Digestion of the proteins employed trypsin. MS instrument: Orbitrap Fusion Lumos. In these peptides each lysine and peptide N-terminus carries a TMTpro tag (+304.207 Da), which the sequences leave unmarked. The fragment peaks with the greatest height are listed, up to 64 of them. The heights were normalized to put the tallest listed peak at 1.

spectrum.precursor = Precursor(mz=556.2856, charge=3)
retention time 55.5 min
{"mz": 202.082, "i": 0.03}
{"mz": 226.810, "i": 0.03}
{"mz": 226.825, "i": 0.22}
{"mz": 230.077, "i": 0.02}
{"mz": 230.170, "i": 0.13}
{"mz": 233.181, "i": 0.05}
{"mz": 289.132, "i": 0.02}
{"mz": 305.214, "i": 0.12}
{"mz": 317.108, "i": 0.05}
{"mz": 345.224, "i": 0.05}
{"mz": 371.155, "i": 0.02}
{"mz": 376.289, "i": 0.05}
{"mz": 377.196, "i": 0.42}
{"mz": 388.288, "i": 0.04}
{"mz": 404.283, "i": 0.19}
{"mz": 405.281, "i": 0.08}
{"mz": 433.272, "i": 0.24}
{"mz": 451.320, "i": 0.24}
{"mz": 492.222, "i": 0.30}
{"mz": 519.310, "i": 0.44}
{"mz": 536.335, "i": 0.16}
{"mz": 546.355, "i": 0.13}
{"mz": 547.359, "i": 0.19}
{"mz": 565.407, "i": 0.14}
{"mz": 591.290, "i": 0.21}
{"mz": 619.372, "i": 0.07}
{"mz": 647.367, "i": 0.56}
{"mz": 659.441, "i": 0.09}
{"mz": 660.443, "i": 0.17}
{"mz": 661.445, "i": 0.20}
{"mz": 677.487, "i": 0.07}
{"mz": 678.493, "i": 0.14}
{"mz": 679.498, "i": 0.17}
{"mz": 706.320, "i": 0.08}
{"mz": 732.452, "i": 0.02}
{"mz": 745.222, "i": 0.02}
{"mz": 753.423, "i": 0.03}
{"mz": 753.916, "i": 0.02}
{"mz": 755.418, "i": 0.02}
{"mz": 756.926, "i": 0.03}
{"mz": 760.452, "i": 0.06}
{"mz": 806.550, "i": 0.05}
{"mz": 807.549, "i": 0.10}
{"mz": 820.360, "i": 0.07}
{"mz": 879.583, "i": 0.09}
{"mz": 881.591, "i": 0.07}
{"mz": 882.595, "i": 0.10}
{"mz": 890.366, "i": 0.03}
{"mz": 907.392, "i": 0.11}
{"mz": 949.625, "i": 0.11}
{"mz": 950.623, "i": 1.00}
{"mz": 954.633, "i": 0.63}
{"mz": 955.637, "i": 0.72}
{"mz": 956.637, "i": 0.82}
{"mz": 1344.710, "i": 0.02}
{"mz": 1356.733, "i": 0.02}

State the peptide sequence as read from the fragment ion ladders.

Precursor m/z 556.2856 at 3+ works out to 1665.835 Da neutral mass.

y ladder as read from the C-terminus, with water plus a proton (19.018) as the base:
y ion 377.196: +358.178 = a gap, not read here
y ion 492.222: +115.026 = perhaps D
y ion 591.290: +99.068 = V
y ion 706.320: +115.030 = D
y ion 820.360: +114.040 = N
y ion 907.392: +87.032 = S
The whole peptide (MH+) lies 759.45 above the last y ion, matching a gap, not read here

b fragments, read from the N-terminus, starting with one proton (1.007):
b1 404.283: +403.276 = V with the terminal +304.21
b2 519.310: +115.027 = D
b3 647.367: +128.057 = Q
b4 760.452: +113.085 = L/I

These steps get as far as VDQLSNDV[115.026 Da][358.178 Da], leaving the gaps open. Any L could be I.

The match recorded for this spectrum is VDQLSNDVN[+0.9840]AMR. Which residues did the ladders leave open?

The gap of 115.026 is N[+0.9840], calculated 115.027.
The gap of 358.178 is AMR, calculated 358.179.
Its calculated mass is 1665.832 Da, and the precursor gives 1665.835.

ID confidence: 0.99
Explained peaks: y3 = 377.196, y4 = 492.222, y5 = 591.290, y6 = 706.320, y7 = 820.360, y8 = 907.392, b1 = 404.283, b2 = 519.310, b3 = 647.367, b4 = 760.452, y2-NH3 = 289.132, y8-NH3 = 890.366, a1 = 376.289, a3 = 619.372, a4 = 732.452, int(SND) = 317.108, cleaved tag = 305.214